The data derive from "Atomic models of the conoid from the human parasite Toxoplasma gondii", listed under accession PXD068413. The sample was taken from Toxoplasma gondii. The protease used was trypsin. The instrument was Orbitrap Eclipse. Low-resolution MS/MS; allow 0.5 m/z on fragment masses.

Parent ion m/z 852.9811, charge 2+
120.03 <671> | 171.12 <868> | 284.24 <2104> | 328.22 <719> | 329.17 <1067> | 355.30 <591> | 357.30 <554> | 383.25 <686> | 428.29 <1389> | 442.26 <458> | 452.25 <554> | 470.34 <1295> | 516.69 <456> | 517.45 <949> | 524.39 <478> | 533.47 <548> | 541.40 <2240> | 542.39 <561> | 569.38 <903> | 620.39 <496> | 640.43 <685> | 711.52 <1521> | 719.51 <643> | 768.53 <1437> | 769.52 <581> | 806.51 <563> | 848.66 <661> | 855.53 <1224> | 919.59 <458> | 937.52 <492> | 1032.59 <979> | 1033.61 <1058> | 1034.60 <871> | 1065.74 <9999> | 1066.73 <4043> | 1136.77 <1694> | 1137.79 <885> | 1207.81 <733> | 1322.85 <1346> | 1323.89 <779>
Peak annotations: y5 at 517.45, y7 at 711.52, y8 at 768.53, y9 at 855.53, y11 at 1065.74, y11++ at 533.47, y12 at 1136.77, y13 at 1207.81, y14 at 1322.85, b2 at 171.12, b3 at 284.24, b4 at 383.25, b6 at 569.38, b7 at 640.43, b10 at 937.52, y11-H2O++ at 524.39, b8-H2O at 719.51, b10-H2O at 919.59, a4 at 355.30, a5 at 470.34, a6 at 541.40, y9++ or y4-H2O at 428.29, y8 isotope at 769.52, y11 isotope at 1066.73, y12 isotope at 1137.79, y14 isotope at 1323.89
First choice: AVLVDAAPLSGPPAVEAK, probability 0.99
PTMs: none
Chemical formula: C77H129N19O24
Calculated mass: 1703.9458 Da
Precursor mass error: +1.1 ppm
Source protein: Quinone oxidoreductase, putative (TGME49_244870, S8GFI4)
Protein's organism: Toxoplasma gondii
Precursor neutral mass: 1703.948 Da
Residues the ladder does not order: A1-V2, P8-L9, A14-K18